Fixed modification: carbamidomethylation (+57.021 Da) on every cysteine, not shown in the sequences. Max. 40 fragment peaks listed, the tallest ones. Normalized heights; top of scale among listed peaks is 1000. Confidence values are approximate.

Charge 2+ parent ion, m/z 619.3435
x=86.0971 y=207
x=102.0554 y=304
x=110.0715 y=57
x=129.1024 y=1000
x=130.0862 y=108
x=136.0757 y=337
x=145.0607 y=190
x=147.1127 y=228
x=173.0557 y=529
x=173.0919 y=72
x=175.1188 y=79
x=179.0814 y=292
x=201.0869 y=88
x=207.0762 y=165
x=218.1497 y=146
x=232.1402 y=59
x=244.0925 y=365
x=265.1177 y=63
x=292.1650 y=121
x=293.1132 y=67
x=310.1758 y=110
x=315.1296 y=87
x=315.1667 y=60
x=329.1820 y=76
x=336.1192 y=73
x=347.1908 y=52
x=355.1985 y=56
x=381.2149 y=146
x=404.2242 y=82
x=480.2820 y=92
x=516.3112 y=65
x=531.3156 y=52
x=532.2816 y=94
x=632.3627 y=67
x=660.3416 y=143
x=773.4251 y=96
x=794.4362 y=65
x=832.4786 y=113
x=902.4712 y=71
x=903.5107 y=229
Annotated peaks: 86.0971 imm(L/I), 102.0554 imm(E), 129.1024 y1-18, 130.0862 y1-17, 136.0757 imm(Y), 147.1127 y1, 179.0814 a1, 207.0762 b1, 218.1497 y2, 329.1820 y3-18, 347.1908 y3, 516.3112 y10^2, 531.3156 y5, 632.3627 y6, 832.4786 y8, 903.5107 y9
Candidate: (+43.01)-YKASITALEAK
ID confidence: 0.99
Molecular formula: C55H92N14O18; Calculated monoisotopic mass: 1236.6714 Da; Bond coverage: 8 of 10; Organism: Homo sapiens

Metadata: The biological source of the sample is Homo sapiens. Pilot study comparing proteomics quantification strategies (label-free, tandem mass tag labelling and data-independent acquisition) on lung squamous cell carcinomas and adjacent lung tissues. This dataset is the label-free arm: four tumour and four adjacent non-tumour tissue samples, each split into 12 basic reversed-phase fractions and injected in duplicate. Sample details: material: lung tissue; clinical group: lung squamous cell carcinoma tumor; method: label-free LC-MS/MS, Q Exactive, basic reversed-phase fractionation; fraction: bRPLC fraction 02. Proteolysis was carried out with trypsin. Fragment ions were generated by HCD.